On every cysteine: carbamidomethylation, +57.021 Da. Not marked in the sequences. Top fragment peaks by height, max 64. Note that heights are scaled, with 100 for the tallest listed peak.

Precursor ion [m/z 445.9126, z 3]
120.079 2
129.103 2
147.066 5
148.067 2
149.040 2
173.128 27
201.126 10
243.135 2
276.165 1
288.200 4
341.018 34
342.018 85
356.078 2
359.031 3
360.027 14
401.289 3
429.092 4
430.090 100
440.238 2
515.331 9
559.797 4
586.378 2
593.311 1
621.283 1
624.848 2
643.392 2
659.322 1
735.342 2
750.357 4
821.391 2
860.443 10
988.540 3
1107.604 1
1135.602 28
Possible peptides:
- SLFKGCGANILR 0.99
Modifications: only the fixed ones
Chemical formula: C58H98N18O16S
Monoisotopic mass: 1334.7129 Da
Precursor mass error: +2.3 ppm
Backbone bonds with an ion: 9 of 11
Observed mass: 1334.716 Da
Order taken from the database: G5-C6, L11-R12
Interpreted peaks: 288.200 [y2] | 401.289 [y3] | 515.331 [y4] | 586.378 [y5] | 643.392 [y6] | 860.443 [y8] | 988.540 [y9] | 1135.602 [y10] | 624.848 [y11^2+] | 201.126 [b2] | 750.357 [b7] | 821.391 [b8] | 559.797 [y10-17^2+] | 173.128 [a2] | 440.238 [precursor-17^3+] | 120.079 [imm(F)]

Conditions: Sample details: organism: Schwanniomyces etchellsii; strain: CECT 11406; material: yeast cells. Digestion was done with trypsin. Note that the instrument was TripleTOF 6600+.